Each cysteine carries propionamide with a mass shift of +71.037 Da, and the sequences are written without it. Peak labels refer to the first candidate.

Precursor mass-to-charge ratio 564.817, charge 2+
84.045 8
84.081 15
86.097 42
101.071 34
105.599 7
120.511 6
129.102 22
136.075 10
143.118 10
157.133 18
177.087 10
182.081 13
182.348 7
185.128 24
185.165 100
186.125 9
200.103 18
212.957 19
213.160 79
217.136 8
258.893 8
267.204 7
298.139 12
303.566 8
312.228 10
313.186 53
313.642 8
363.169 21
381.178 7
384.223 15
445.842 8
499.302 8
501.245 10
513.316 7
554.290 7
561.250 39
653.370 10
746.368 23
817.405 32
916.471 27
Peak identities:
- 177.087: y2 +SA
- 561.250: y6
- 746.368: y8 +GK
- 817.405: y9 +A
- 916.471: y10 +V
- 213.160: b2 +VL
- 312.228: b3 +V
- 185.165: a2
- 186.125: internal GK
- 298.139: internal PAE
- 84.045: E-H2O immonium
- 84.081: K-NH3 immonium
- 86.097: L/I immonium
Suggested sequence: VLVAGKPAESSA
How sure: 80%

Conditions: Derived from Bos taurus. Sample conditions: strain: German Holstein; material: kidney cortex and medulla; medium: total mixed ration, 15% crude protein. The protease used was trypsin. Recorded on Q Exactive HF.